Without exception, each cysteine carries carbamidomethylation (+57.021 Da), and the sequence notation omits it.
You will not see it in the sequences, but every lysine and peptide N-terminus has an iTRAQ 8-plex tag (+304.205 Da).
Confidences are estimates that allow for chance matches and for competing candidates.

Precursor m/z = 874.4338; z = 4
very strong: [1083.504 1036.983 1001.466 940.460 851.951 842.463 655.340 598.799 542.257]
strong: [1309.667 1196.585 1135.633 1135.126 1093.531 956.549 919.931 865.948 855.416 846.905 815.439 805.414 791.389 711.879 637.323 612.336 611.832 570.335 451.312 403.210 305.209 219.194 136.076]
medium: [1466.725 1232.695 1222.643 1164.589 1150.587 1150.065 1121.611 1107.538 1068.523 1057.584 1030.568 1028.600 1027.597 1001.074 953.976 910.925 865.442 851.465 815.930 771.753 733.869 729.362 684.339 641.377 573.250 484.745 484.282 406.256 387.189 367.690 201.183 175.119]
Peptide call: AM[Oxidation]NPAYDILIAYEQN[Deamidated]GEVLQPDHGYPVR, probability 95%
PTMs: oxidation on M2 and deamidation on N15
Explained intensity: 44%
Source protein: Nitrate reductase (Q5EZ46)
Residues: 268-295
Taxon: Phaeodactylum tricornutum
Precursor neutral mass: 3493.706 Da
Annotated peaks: 136.076 Y immonium, 175.119 y1, 305.209 intact tag, 637.323 b3, 729.362 y19^3+, 733.869 y13^2+, 791.389 y14^2+, 805.414 b5, 846.905 y15-NH3^2+, 855.416 y15^2+, 910.925 y16-H2O^2+, 919.931 y16^2+, 940.460 y8, 1001.466 y17^2+, 1036.983 y18^2+, 1068.523 y9, 1083.504 b7, 1093.531 y19^2+, 1150.065 y20^2+, 1164.589 y10-NH3, 1196.585 b8, 1309.667 b9, 1466.725 y13

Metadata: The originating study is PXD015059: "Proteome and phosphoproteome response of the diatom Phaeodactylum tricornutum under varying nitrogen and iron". Origin (species): Phaeodactylum tricornutum. Sample details: material: cells. Protease: trypsin. The mass spectrometer was LTQ Orbitrap Velos.